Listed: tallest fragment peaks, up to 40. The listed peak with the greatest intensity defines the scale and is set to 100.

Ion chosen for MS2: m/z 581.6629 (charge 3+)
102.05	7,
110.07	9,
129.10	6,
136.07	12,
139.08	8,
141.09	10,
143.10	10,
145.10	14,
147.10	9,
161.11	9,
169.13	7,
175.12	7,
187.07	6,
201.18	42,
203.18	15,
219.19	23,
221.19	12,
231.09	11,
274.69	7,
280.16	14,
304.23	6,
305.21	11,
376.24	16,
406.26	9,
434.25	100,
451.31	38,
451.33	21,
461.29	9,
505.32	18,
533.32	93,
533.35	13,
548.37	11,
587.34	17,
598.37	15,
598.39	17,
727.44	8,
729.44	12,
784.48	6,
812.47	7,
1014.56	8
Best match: (itraq8)-EVPVTEGEFK(itraq8), probability 99%
Chemical formula: C65[13C]14H127N17[15N]2O24
Precursor mass error: -2.5 ppm
Explained intensity: 49%
Backbone bonds with an ion: 6 of 9
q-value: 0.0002
Precursor neutral mass: 1741.967 Da
Annotated peaks:
ion	m/z
y1	451.31
y2	598.39
y3	727.44
y6	1014.56
b1	434.25
b2	533.32
b4	729.44
b5-H2O	812.47
a1	406.26
a2	505.32
int TE	231.09
intact tag	305.21

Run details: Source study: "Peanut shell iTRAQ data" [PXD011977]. The sample analysed here came from Arachis hypogaea. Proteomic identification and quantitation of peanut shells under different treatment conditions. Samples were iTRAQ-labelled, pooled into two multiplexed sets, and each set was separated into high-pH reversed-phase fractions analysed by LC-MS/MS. Experimental condition: run type: fraction series; material: shell; extract: high-pH reversed-phase peptide fraction; itraq channels: mixed treatment conditions. The protease here was trypsin. Instrument | TripleTOF 5600.